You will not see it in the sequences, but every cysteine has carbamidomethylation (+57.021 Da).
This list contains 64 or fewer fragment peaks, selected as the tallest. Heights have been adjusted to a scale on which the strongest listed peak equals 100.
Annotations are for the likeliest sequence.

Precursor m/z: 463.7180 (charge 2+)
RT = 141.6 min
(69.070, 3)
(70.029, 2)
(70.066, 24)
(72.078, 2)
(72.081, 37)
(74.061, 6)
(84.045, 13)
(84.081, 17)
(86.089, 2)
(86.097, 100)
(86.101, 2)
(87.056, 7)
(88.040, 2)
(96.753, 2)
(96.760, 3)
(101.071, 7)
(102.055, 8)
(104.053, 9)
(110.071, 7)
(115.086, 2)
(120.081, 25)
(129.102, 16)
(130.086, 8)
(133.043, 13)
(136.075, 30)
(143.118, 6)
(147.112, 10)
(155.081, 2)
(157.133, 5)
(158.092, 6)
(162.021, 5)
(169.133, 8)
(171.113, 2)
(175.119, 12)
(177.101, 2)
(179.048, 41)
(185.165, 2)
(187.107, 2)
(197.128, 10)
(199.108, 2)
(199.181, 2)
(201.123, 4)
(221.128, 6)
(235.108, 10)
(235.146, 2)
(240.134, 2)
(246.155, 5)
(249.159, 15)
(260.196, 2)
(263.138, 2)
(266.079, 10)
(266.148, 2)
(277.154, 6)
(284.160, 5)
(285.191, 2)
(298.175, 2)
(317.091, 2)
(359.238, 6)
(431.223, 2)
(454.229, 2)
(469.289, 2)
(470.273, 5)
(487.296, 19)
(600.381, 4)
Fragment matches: 70.066 is immonium P | 72.081 is immonium V | 74.061 is immonium T | 86.097 is immonium L/I | 133.043 is immonium C(cam) | 136.075 is immonium Y | 169.133 is internal-PV-CO | 171.113 is internal-TP-CO | 179.048 is y1 | 187.107 is internal-VS | 197.128 is internal-PV | 199.108 is internal-TP | 249.159 is a2 | 266.079 is y2 | 266.148 is internal-PVS-H2O | 277.154 is b2 | 284.160 is internal-PVS | 298.175 is internal-TPV
Potential peptides:
1) YLTPVSSC 0.85
Elemental formula: C40H63N9O14S; Calculated mass: 925.4215 Da; Precursor error: -0.1 ppm; Matched intensity: 54%; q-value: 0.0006; Measured neutral mass: 925.421 Da; Order not fixed by the main ion series: Y1-L2, T3-S6

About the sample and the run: The sample comes from Trichoplax sp. H2. Conditions of this sample: material: whole animals. Peptides were produced with trypsin as the protease. The fragmentation method was HCD, and the measurements were made on Q Exactive.